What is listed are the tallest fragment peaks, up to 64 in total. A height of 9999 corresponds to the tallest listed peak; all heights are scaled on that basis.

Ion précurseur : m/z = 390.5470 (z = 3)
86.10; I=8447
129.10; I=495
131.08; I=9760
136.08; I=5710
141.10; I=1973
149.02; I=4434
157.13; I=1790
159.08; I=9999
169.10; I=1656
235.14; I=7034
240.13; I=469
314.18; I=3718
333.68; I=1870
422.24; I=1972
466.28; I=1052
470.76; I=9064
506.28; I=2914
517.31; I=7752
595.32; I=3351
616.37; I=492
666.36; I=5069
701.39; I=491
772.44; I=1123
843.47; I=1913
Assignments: 701.39 [y6], 772.44 [y7], 843.47 [y8], 422.24 [y8(2+)], 470.76 [y9(2+)], 314.18 [y9(3+)], 506.28 [y10(2+)], 159.08 [b2], 131.08 [a2], 141.10 [AP-CO internal], 169.10 [AP internal], 240.13 [AAP internal]
Interpretation: SAAPAATEKAPR
Estimated confidence: highly likely
PTMs: none
Molecular formula: C49H84N16O17
Monoisotopic mass: 1168.6200 Da
Error: -0.7 ppm
Explained intensity: 49%
Bonds covered: 5 of 11
Source protein: Transcriptional regulator MvaT, P16 subunit (PP_2947, Q88IQ2)
Position in protein: 68-79
Neutral mass: 1168.619 Da
Order taken from the database: S1-A2, T7-R12

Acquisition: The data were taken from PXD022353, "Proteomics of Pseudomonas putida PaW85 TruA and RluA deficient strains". The sample originates from Pseudomonas putida KT2440. Conditions of this sample: strain: PaW85 (KT2440 isogenic); material: whole cells; genotype: truA deletion; medium: M9 glucose + casamino acids; time: mid-log phase. Enzyme used for proteolysis: trypsin. Tandem mass spectra were obtained on LTQ Orbitrap XL.